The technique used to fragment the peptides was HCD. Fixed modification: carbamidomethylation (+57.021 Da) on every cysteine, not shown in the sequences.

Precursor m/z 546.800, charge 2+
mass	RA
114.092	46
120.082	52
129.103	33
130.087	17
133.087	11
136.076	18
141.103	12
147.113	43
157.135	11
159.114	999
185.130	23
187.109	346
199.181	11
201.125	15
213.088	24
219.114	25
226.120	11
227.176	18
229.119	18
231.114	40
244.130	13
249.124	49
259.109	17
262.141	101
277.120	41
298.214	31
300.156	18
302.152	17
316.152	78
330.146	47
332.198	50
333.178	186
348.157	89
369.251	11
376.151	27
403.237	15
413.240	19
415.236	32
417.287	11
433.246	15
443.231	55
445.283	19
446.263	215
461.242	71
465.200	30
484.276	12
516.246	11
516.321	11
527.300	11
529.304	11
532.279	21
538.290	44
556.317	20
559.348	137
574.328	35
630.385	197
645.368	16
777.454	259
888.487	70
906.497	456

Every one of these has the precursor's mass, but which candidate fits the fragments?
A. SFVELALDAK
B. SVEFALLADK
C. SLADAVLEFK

Answer B: SVEFALLADK. The b and y ion matches total 4 for A, 10 for B and 2 for C.

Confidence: 90%
Annotation: 120.082 imm(F) | 129.103 y1-H2O | 130.087 y1-NH3 | 147.113 y1 | 157.135 internal AL-CO | 159.114 a2 | 185.130 internal AL | 187.109 b2 | 199.181 internal LL-CO | 201.125 internal VE-CO | 219.114 internal FA | 227.176 internal LL | 229.119 internal VE | 244.130 y2-H2O | 249.124 internal EF-CO | 259.109 internal EF-H2O | 262.141 y2 | 277.120 internal EF | 298.214 internal ALL | 300.156 internal LAD | 316.152 b3 | 330.146 internal EFA-H2O | 332.198 internal FAL | 333.178 y3 | 348.157 internal EFA | 369.251 internal ALLA | 413.240 internal LLAD | 445.283 internal FALL | 446.263 y4 | 461.242 internal EFAL | 516.246 b5-H2O | 538.290 precursor-NH3^2 | 559.348 y5 | 630.385 y6 | 777.454 y7 | 888.487 y8-H2O | 906.497 y8